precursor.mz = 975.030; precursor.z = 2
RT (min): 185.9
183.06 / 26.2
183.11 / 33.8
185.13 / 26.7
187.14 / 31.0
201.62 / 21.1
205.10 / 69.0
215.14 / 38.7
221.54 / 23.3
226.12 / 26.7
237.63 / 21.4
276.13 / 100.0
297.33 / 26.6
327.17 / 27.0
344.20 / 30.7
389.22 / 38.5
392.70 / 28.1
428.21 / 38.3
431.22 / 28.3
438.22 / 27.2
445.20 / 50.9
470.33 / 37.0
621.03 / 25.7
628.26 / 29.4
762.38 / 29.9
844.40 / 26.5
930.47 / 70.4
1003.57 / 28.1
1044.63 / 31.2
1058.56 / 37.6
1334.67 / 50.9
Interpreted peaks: 445.20 is y(5) | 930.47 is y(10) | 1058.56 is y(11) | 1334.67 is y(13) | 205.10 is b(2) | 276.13 is b(3) | 389.22 is b(4)
Top hit: GFALLLFEKPFAGIN(-nh3)GSGK (35%)

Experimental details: The sample was obtained from Chlorobaculum tepidum TLS. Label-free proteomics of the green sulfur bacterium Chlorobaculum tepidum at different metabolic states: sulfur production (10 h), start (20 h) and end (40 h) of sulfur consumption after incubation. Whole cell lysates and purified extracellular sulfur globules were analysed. Sample conditions: material: whole cell lysate; time: 40 hours post incubation. Digestion of the proteins employed trypsin. Fragmented by HCD.